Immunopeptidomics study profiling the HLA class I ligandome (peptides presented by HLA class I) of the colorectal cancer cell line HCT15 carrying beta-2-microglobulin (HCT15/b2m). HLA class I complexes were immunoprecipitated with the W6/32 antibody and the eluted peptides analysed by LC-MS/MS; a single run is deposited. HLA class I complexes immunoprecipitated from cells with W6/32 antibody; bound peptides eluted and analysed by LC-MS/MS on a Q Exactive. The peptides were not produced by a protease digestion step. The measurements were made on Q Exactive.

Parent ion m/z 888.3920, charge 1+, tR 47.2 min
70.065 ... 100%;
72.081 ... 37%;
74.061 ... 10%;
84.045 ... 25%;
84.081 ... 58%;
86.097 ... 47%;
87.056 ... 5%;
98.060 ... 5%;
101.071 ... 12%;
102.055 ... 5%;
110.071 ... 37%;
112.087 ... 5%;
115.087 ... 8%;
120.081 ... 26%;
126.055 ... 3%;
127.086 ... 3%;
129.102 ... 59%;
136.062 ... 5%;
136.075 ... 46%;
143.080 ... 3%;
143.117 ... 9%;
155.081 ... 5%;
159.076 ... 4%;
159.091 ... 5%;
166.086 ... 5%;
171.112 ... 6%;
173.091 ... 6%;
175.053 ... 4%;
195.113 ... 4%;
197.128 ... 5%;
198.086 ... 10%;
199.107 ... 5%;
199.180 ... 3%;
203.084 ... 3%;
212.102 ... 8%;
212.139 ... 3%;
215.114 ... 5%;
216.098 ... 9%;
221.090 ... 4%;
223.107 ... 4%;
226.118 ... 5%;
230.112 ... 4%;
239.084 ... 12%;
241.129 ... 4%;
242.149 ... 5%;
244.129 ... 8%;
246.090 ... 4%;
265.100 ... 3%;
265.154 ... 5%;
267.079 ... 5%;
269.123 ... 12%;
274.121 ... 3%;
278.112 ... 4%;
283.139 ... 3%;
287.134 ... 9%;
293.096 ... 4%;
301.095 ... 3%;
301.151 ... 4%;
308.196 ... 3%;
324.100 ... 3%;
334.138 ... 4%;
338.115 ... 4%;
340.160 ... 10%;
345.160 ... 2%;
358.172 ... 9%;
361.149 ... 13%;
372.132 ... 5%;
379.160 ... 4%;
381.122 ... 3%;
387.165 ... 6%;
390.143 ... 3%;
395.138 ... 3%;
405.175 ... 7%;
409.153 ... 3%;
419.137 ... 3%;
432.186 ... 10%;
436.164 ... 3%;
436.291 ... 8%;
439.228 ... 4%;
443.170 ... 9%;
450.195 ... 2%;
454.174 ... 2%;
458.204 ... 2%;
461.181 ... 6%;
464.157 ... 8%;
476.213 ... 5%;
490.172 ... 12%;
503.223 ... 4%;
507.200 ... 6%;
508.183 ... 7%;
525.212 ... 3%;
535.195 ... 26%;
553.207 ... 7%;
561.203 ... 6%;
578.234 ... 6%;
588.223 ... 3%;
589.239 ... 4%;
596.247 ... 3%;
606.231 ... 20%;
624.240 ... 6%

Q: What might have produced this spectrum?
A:
- CYGGTAAVF	0.99

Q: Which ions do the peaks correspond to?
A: 166.09: y1, 265.15: y2, 267.08: b2, 324.10: b3, 381.12: b4, 553.21: b6, 624.24: b7, 464.16: b5-H2O, 535.20: b6-H2O, 606.23: b7-H2O, 239.08: a2, 525.21: a6, 596.25: a7, 198.09: internal GGT-H2O, 212.10: internal GTA-H2O, 216.10: internal GGT, 226.12: internal TAA-H2O, 230.11: internal GTA, 242.15: internal AAV, 244.13: internal TAA, 278.11: internal YGG, 287.13: internal GGTA, 301.15: internal GTAA, 379.16: internal YGGT, 72.08: immonium V, 74.06: immonium T, 120.08: immonium F, 136.08: immonium Y

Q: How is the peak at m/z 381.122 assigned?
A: At m/z 381.122: b4, corresponding to the first 4 residues (CYGG), charge 1+.

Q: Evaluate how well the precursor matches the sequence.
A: The calculated m/z equals 888.3920; accordingly, the error equals 0.0 ppm.

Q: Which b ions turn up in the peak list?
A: b2, b3, b4, b6 and b7.